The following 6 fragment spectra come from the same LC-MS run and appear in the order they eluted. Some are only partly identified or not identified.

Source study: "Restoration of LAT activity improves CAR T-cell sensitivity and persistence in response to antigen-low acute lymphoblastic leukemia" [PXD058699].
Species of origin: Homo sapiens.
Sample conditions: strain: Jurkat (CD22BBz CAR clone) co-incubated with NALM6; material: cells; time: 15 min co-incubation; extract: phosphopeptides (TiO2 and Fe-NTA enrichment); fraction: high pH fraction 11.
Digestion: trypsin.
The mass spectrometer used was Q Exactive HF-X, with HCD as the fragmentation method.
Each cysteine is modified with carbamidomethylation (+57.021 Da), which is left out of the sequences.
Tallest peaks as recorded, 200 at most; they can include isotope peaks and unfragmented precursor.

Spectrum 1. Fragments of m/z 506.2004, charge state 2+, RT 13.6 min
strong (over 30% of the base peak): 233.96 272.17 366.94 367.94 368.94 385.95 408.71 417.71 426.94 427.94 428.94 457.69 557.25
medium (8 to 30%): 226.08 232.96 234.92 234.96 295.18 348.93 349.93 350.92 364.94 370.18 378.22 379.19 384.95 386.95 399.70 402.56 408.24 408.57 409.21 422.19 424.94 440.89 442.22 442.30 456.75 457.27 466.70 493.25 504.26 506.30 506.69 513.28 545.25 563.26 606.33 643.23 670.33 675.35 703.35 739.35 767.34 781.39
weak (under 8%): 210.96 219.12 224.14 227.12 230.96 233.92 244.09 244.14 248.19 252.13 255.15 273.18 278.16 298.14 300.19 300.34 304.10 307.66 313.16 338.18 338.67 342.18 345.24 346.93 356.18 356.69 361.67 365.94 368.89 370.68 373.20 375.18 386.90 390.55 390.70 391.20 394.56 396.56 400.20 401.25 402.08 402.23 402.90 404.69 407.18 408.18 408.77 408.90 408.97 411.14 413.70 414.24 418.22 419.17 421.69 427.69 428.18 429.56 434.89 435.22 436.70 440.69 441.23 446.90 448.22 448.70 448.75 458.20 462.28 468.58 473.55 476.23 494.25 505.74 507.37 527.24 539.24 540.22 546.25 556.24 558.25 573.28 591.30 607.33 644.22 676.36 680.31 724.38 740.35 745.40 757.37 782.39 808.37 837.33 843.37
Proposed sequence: SSS[Phospho]LDM[Oxidation]NR[Label:13C(6)] - 90%
Explained peaks:
295.18: y2
442.22: y3
557.25: y4
670.33: y5
837.33: y6
419.17: y6++
278.16: y2-NH3
378.22: y3-CH4SO
493.25: y4-CH4SO
539.24: y4-H2O
540.22: y4-NH3
606.33: y5-CH4SO
739.35: y6-H3PO4
370.18: y6-H3PO4++
413.70: y7-H3PO4++
244.09: b3-H3PO4
370.68: y6-H3PO4++ isotope
494.25: y4-CH4SO isotope
558.25: y4 isotope
607.33: y5-CH4SO isotope
740.35: y6-H3PO4 isotope

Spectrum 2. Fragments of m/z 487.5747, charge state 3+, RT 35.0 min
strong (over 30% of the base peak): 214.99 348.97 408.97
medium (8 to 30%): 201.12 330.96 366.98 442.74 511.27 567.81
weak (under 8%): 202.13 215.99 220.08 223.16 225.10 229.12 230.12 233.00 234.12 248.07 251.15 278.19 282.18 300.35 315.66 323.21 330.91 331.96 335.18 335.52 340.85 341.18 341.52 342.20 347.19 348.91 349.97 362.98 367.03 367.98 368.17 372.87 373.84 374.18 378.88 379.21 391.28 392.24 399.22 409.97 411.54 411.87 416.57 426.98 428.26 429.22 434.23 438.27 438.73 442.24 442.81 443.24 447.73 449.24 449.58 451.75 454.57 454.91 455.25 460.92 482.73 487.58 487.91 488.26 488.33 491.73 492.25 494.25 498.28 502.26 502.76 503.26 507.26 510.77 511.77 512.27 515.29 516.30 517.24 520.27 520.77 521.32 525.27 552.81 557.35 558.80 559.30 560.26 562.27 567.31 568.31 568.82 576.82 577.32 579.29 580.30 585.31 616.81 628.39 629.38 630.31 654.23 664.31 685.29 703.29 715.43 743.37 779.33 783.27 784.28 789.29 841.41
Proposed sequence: DLLHSQR[Label:13C(6)]DS[Phospho]AAR[Label:13C(6)] - 75%; or DLLHS[Phospho]QR[Label:13C(6)]DSAAR[Label:13C(6)] - 5%
Too few site-determining ions to place the modification firmly.
Explained peaks (first sequence):
323.21: y3
491.73: y8++
560.26: y9++
373.84: y9+++
616.81: y10++
411.54: y10+++
229.12: b2
342.20: b3
392.24: y4-H3PO4
507.26: y5-H3PO4
399.22: y7-H3PO4++
442.74: y8-H3PO4++
482.73: y8-H2O++
511.27: y9-H3PO4++
567.81: y10-H3PO4++
201.12: a2
454.91: precursor-H3PO4+++
487.58: precursor+++
202.13: a2 isotope
230.12: b2 isotope
374.18: y9+++ isotope
411.87: y10+++ isotope
443.24: y8-H3PO4++ isotope
455.25: precursor-H3PO4+++ isotope
487.91: precursor+++ isotope
511.77: y9-H3PO4++ isotope
512.27: y9-H3PO4++ 2nd isotope
568.31: y10-H3PO4++ isotope
568.82: y10-H3PO4++ 2nd isotope

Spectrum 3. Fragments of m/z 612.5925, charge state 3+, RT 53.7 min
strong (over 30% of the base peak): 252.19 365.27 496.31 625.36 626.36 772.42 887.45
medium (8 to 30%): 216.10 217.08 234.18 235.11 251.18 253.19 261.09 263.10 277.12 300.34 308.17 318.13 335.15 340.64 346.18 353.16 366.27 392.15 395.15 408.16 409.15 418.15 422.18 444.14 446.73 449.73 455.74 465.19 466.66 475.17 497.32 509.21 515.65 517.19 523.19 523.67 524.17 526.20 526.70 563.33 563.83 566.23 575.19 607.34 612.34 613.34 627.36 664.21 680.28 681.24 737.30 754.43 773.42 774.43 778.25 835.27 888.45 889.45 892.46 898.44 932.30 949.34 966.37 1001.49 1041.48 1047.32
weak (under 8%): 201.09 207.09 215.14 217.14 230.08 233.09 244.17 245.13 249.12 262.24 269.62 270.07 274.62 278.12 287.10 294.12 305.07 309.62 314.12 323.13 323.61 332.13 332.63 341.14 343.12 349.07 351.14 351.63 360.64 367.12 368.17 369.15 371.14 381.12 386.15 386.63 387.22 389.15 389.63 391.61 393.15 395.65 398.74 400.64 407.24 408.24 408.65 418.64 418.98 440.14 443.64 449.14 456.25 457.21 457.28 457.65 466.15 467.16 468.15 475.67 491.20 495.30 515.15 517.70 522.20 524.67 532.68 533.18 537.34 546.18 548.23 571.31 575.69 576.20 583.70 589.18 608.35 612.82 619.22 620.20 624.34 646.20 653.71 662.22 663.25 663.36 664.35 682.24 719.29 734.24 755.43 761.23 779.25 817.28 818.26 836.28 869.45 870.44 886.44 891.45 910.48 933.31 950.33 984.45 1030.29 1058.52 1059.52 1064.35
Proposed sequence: SQHS[Phospho]SGNGNDFEMITK[Label:2H(4)] - 85%; or SQHSS[Phospho]GNGNDFEMITK[Label:2H(4)] - 10%
Too few site-determining ions to place the modification firmly.
Explained peaks (first sequence):
252.19: y2
365.27: y3
496.31: y4
625.36: y5
772.42: y6
887.45: y7
1001.49: y8
1058.52: y9
216.10: b2
353.16: b3
664.21: b6
778.25: b7
389.63: b7++
835.27: b8
1064.35: b10
532.68: b10++
234.18: y2-H2O
607.34: y5-H2O
1041.48: y9-NH3
335.15: b3-H2O
422.18: b4-H3PO4
509.21: b5-H3PO4
589.18: b5-H2O
566.23: b6-H3PO4
646.20: b6-H2O
680.28: b7-H3PO4
761.23: b7-NH3
340.64: b7-H3PO4++
381.12: b7-NH3++
737.30: b8-H3PO4
369.15: b8-H3PO4++
966.37: b10-H3PO4
1047.32: b10-NH3
523.67: b10-H2O++
524.17: b10-NH3++
662.22: b12-NH3++
215.14: int. IT
217.14: int. MI-CO
230.08: int. ND
233.09: int. EM-CO
235.11: int. DF-CO
245.13: int. MI
249.12: int. FE-CO
261.09: int. EM
263.10: int. DF
277.12: int. FE
287.10: int. GND
305.07: int. HS[Phospho]
346.18: int. MIT
392.15: int. DFE
408.16: int. FEM
523.19: int. DFEM
253.19: y2 isotope
278.12: int. FE isotope
341.14: b7-H3PO4++ isotope
366.27: y3 isotope
393.15: int. DFE isotope
497.32: y4 isotope
524.67: b10-NH3++ isotope
533.18: b10++ isotope
608.35: y5-H2O isotope
626.36: y5 isotope
627.36: y5 2nd isotope
773.42: y6 isotope
774.43: y6 2nd isotope
779.25: b7 isotope
836.28: b8 isotope
888.45: y7 isotope
889.45: y7 2nd isotope
1059.52: y9 isotope

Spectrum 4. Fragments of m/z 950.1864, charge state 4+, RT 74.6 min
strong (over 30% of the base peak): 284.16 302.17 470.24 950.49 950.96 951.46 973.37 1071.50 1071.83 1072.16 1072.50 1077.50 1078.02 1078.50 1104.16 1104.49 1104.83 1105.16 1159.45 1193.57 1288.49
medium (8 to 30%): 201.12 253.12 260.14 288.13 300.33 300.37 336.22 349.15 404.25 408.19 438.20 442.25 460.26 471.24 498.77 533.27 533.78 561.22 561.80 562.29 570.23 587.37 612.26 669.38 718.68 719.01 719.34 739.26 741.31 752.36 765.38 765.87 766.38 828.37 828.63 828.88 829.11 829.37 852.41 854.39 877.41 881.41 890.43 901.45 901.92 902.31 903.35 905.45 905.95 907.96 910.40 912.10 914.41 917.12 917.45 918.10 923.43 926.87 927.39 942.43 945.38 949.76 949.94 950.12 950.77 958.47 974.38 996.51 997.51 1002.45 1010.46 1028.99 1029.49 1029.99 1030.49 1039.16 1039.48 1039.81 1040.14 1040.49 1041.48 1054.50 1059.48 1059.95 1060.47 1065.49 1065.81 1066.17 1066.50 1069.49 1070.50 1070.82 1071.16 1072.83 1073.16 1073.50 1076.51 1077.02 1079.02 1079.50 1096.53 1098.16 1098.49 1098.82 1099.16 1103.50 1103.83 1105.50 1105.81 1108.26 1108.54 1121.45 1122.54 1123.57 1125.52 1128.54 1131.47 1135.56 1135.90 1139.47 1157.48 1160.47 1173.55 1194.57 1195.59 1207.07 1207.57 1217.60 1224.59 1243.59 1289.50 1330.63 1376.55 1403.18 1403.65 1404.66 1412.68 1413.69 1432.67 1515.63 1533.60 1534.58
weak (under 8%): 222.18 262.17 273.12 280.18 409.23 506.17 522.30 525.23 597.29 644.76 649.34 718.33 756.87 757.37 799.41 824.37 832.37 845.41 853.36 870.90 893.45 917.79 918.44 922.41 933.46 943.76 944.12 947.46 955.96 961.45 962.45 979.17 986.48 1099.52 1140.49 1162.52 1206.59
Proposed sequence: SLTWPPSGS[Phospho]PSHAGTTPPENGLSEHPCETEQINAK[Label:2H(4)] - 65%; or SLTWPPSGSPS[Phospho]HAGTTPPENGLSEHPCETEQINAK[Label:2H(4)] - 10%; or SLTWPPS[Phospho]GSPSHAGTTPPENGLSEHPCETEQINAK[Label:2H(4)] - 10%
Too few site-determining ions to place the modification firmly.
Explained peaks (first sequence):
222.18: y2
336.22: y3
1096.53: y9
1193.57: y10
597.29: y10++
1330.63: y11
1028.99: y18++
1077.50: y19++
718.68: y19+++
752.36: y20+++
1207.07: y22++
1403.18: y26++
1010.46: y28+++
1104.16: y31+++
201.12: b2
302.17: b3
284.16: b3-H2O
470.24: b4-H2O
438.20: int. PPEN
506.17: int. PPSGS[Phospho]
471.24: b4-H2O isotope
719.01: y19+++ isotope
719.34: y19+++ 2nd isotope
1029.49: y18++ isotope
1029.99: y18++ 2nd isotope
1030.49: y18++ 3rd isotope
1104.49: y31+++ isotope
1104.83: y31+++ 2nd isotope
1105.16: y31+++ 3rd isotope
1194.57: y10 isotope
1207.57: y22++ isotope

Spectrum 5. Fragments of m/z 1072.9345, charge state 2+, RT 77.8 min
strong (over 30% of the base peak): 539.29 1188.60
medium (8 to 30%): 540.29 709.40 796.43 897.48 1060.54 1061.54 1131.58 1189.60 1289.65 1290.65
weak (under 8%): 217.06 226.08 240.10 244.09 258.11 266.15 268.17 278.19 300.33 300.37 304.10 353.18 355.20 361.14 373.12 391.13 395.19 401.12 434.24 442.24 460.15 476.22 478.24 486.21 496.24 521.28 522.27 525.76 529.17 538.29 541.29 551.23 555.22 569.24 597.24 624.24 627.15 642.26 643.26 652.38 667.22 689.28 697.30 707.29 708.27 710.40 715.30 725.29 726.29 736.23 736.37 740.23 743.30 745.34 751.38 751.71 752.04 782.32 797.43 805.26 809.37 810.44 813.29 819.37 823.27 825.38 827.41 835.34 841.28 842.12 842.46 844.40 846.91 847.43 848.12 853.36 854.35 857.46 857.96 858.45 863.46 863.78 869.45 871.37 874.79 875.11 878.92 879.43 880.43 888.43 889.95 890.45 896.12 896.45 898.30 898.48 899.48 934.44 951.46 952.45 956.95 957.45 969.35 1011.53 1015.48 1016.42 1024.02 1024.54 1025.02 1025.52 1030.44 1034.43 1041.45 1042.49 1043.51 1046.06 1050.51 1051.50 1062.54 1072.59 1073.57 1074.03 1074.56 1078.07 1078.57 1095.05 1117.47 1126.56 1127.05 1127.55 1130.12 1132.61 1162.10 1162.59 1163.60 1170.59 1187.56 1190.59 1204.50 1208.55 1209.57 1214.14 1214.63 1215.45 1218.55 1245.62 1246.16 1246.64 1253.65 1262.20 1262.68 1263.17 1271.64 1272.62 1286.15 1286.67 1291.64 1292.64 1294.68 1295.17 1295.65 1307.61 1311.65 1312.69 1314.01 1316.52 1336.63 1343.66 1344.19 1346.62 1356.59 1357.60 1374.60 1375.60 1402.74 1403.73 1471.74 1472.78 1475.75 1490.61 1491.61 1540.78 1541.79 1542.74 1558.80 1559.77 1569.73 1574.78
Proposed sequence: SSS[Phospho]M[Oxidation]SS[Phospho]LTGAYTSGIPSSSR[Label:13C(6)] - 40%; or SS[Phospho]SM[Oxidation]SS[Phospho]LTGAYTSGIPSSSR[Label:13C(6)] - 30%; or S[Phospho]SSM[Oxidation]SS[Phospho]LTGAYTSGIPSSSR[Label:13C(6)] - 20%
Too few site-determining ions to place the modification firmly.
Explained peaks (first sequence):
268.17: y2
355.20: y3
442.24: y4
539.29: y5
652.38: y6
709.40: y7
796.43: y8
897.48: y9
1060.54: y10
1131.58: y11
1188.60: y12
1289.65: y13
1402.74: y14
1569.73: y15
521.28: y5-H2O
522.27: y5-NH3
1043.51: y10-NH3
1170.59: y12-H2O
1271.64: y13-H2O
1272.62: y13-NH3
1471.74: y15-H3PO4
736.37: y15-H3PO4++
1558.80: y16-H3PO4
244.09: b3-H3PO4
391.13: b4-H3PO4
540.29: y5 isotope
541.29: y5 2nd isotope
710.40: y7 isotope
797.43: y8 isotope
898.48: y9 isotope
899.48: y9 2nd isotope
1061.54: y10 isotope
1062.54: y10 2nd isotope
1189.60: y12 isotope
1290.65: y13 isotope
1291.64: y13 2nd isotope
1292.64: y13 3rd isotope

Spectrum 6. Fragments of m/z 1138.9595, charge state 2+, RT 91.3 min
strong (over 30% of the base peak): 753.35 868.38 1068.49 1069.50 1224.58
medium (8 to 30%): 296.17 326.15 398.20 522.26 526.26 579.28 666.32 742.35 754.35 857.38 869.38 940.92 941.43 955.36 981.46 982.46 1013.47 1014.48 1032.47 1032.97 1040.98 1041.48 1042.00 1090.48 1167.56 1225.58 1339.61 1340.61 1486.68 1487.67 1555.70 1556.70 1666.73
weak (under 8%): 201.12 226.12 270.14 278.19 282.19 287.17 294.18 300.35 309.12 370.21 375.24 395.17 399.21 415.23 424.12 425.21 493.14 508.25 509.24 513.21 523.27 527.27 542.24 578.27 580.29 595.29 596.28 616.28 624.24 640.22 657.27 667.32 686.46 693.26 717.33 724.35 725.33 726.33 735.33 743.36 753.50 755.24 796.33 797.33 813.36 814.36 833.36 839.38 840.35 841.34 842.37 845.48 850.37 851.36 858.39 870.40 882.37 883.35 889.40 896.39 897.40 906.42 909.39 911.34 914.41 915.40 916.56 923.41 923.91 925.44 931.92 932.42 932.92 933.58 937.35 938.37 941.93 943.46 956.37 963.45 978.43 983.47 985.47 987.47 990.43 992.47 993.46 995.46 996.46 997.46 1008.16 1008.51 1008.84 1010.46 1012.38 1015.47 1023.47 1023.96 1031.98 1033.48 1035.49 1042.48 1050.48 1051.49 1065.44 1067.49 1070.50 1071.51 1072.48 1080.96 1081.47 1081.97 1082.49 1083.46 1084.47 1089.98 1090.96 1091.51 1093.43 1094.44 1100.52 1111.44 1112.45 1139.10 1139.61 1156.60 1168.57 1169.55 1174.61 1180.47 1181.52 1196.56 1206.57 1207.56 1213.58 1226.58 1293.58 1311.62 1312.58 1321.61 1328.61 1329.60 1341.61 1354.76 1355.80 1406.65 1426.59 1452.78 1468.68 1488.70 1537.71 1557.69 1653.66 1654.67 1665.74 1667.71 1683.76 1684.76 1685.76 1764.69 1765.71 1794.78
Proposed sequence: TVS[Phospho]QQS[Phospho]FDGVSLDSSGPEDR[Label:13C(6)] - 95%
Explained peaks:
296.17: y2
425.21: y3
522.26: y4
579.28: y5
666.32: y6
753.35: y7
868.38: y8
981.46: y9
1068.49: y10
1167.56: y11
1224.58: y12
1339.61: y13
1486.68: y14
201.12: b2
624.24: b5
735.33: y7-H2O
850.37: y8-H2O
851.36: y8-NH3
963.45: y9-H2O
1050.48: y10-H2O
1206.57: y12-H2O
1321.61: y13-H2O
1555.70: y15-H3PO4
1683.76: y16-H3PO4
882.37: y16-H2O++
906.42: y17-H3PO4++
270.14: b3-H3PO4
398.20: b4-H3PO4
526.26: b5-H3PO4
693.26: b6-H3PO4
955.36: b8-H3PO4
1012.38: b9-H3PO4
1111.44: b10-H3PO4
1426.59: b13-H3PO4
424.12: int. S[Phospho]QQ
399.21: b4-H3PO4 isotope
523.27: y4 isotope
527.27: b5-H3PO4 isotope
580.29: y5 isotope
667.32: y6 isotope
754.35: y7 isotope
869.38: y8 isotope
956.37: b8-H3PO4 isotope
982.46: y9 isotope
983.47: y9 2nd isotope
1051.49: y10-H2O isotope
1069.50: y10 isotope
1070.50: y10 2nd isotope
1112.45: b10-H3PO4 isotope
1168.57: y11 isotope
1207.56: y12-H2O isotope
1225.58: y12 isotope
1226.58: y12 2nd isotope
1340.61: y13 isotope
1556.70: y15-H3PO4 isotope
1684.76: y16-H3PO4 isotope
1685.76: y16-H3PO4 2nd isotope